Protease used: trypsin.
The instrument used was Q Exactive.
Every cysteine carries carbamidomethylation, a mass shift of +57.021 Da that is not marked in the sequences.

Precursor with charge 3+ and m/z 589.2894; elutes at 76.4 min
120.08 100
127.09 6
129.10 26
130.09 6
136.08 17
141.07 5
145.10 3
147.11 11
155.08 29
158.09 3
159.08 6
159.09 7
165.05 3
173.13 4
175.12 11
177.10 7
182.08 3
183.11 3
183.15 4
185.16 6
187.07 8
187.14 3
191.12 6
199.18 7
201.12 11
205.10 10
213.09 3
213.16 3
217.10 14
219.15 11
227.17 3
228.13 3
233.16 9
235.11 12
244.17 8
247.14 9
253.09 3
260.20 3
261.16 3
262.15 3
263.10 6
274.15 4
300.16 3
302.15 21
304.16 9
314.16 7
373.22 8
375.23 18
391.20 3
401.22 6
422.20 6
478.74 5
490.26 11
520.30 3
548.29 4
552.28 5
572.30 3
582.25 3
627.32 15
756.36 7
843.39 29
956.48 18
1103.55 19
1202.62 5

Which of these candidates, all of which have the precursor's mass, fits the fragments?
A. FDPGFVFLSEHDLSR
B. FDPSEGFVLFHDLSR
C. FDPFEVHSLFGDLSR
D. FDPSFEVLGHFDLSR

Choice A (FDPGFVFLSEHDLSR).

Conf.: high
Peak assignments: 175.12 is y1, 262.15 is y2, 375.23 is y3, 490.26 is y4, 627.32 is y5, 314.16 is y5^2, 756.36 is y6, 843.39 is y7, 422.20 is y7^2, 956.48 is y8, 478.74 is y8^2, 1103.55 is y9, 552.28 is y9^2, 1202.62 is y10, 263.10 is b2, 158.09 is y1-NH3, 235.11 is a2, 127.09 is int(PG-CO), 155.08 is int(PG), 173.13 is int(LS-CO), 177.10 is int(GF-CO), 183.11 is int(LS-H2O), 201.12 is int(LS), 205.10 is int(GF), 213.09 is int(DP), 219.15 is int(FV-CO), 233.16 is int(FL-CO), 247.14 is int(FV), 253.09 is int(HD), 261.16 is int(FL), 302.15 is int(PGF), 304.16 is int(GFV), 401.22 is int(PGFV), 548.29 is int(PGFVF), 120.08 is imm F